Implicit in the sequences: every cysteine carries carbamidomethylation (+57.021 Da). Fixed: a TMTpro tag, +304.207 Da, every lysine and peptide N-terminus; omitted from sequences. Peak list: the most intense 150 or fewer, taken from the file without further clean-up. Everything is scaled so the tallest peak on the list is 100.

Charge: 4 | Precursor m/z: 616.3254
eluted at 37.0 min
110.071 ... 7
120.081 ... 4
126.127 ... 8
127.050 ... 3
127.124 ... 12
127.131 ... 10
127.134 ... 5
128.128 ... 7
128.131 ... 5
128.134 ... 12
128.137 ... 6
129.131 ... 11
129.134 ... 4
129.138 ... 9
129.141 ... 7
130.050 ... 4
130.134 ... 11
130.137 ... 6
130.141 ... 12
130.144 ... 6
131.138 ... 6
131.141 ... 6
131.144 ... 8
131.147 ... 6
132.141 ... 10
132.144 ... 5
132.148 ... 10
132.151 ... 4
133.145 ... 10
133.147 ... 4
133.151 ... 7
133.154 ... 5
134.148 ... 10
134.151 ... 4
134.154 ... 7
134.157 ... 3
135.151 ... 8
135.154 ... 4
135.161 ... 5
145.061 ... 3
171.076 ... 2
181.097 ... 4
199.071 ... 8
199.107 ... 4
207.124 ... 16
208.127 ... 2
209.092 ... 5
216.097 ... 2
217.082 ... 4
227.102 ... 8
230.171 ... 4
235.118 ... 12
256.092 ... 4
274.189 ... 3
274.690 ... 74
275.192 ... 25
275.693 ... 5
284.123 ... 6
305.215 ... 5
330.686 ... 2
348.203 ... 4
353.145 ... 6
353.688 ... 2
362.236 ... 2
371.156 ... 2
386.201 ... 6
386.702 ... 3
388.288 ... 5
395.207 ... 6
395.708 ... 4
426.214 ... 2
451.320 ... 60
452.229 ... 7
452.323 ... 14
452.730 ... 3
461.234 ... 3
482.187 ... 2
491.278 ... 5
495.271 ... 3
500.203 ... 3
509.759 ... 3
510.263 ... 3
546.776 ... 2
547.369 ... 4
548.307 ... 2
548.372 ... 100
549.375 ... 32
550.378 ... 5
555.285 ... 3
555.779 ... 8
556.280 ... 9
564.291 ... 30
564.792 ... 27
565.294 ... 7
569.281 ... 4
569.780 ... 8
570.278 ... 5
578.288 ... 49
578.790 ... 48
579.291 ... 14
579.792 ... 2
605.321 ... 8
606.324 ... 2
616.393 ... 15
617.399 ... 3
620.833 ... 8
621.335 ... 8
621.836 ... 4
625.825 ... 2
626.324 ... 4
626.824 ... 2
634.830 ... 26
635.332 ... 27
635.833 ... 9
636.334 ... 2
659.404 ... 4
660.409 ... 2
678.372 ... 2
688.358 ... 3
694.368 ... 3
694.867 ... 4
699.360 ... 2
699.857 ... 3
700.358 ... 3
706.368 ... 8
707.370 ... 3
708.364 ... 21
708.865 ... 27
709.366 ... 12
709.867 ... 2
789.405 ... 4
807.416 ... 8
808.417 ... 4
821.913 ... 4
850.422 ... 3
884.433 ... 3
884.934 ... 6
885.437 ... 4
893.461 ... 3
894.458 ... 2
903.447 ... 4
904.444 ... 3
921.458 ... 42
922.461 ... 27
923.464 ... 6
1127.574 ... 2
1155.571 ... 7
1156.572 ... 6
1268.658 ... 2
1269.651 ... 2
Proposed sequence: GEGGTTNPHIFPEGSEPK (confidence 99%)
Modifications: only the fixed ones
Formula: C96[13C]14H170N24[15N]4O35
Intensity explained: 83%
Bonds covered: 11 of 17
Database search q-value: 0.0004
From protein: Ubiquitin thioesterase OTUB1 (OTUB1, Q96FW1)
Peak assignments: 451.32 y1 +K, 548.37 y2 +P, 274.69 y2(2+), 362.24 b1 +G, 491.28 b2 +E, 605.32 b4 +GG, 706.37 b5 +T, 807.42 b6 +T, 921.46 b7 +N, 1155.57 b9 +PH, 578.29 b9(2+), 1268.66 b10 +I, 634.83 b10(2+), 708.36 b11(2+) +F, 659.40 y3-18, 688.36 b5-18, 789.41 b6-18, 903.45 b7-18, 569.28 b9-18(2+), 569.78 b9-17(2+), 625.83 b10-18(2+), 626.32 b10-17(2+), 699.36 b11-18(2+), 699.86 b11-17(2+), 884.43 b15-18(2+), 884.93 b15-17(2+), 678.37 a5, 893.46 a7, 1127.57 a9, 127.05 internal GS-18, 145.06 internal GS, 199.07 internal SE-18, 199.11 internal PE-28, 207.12 internal PH-28, 209.09 internal PE-18, 216.10 internal TN, 217.08 internal SE, 227.10 internal PE, 235.12 internal PH, 284.12 internal PEG, 348.20 internal PHI, 371.16 internal PEGS, 495.27 internal PHIF, 110.07 imm. H, 120.08 imm. F, 305.22 tag ion, 126.13 tag reporter, 127.12 tag reporter, 127.13 tag reporter, 127.13 tag reporter, 128.13 tag reporter, 128.13 tag reporter, 128.13 tag reporter, 128.14 tag reporter, 129.13 tag reporter, 129.13 tag reporter, 129.14 tag reporter, 129.14 tag reporter, 130.13 tag reporter, 130.14 tag reporter, 130.14 tag reporter, 130.14 tag reporter, 131.14 tag reporter, 131.14 tag reporter, 131.14 tag reporter, 131.15 tag reporter, 132.14 tag reporter, 132.14 tag reporter, 132.15 tag reporter, 132.15 tag reporter, 133.15 tag reporter, 133.15 tag reporter, 133.15 tag reporter, 133.15 tag reporter, 134.15 tag reporter, 134.15 tag reporter, 134.15 tag reporter, 134.16 tag reporter, 135.15 tag reporter, 135.15 tag reporter, 135.16 tag reporter, 208.13 internal PH-28 isotope, 275.19 y2(2+) isotope, 275.69 y2(2+) 2nd isotope, 452.32 y1 isotope, 549.38 y2 isotope, 550.38 y2 2nd isotope, 570.28 b9-17(2+) isotope, 578.79 b9(2+) isotope, 579.29 b9(2+) 2nd isotope, 579.79 b9(2+) 3rd isotope, 606.32 b4 isotope, 626.82 b10-17(2+) isotope, 635.33 b10(2+) isotope, 635.83 b10(2+) 2nd isotope, 636.33 b10(2+) 3rd isotope, 660.41 y3-18 isotope, 700.36 b11-17(2+) isotope, 707.37 b5 isotope, 708.87 b11(2+) isotope, 709.37 b11(2+) 2nd isotope, 709.87 b11(2+) 3rd isotope, 808.42 b6 isotope, 885.44 b15-17(2+) isotope, 894.46 a7 isotope, 904.44 b7-18 isotope, 922.46 b7 isotope, 923.46 b7 2nd isotope, 1156.57 b9 isotope, 1269.65 b10 isotope

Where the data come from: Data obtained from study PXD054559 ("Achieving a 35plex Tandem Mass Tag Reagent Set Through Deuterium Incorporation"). The analysed material came from Homo sapiens. Experimental condition: material: cells. Cleavage enzyme: trypsin. Spectra were acquired by HCD fragmentation.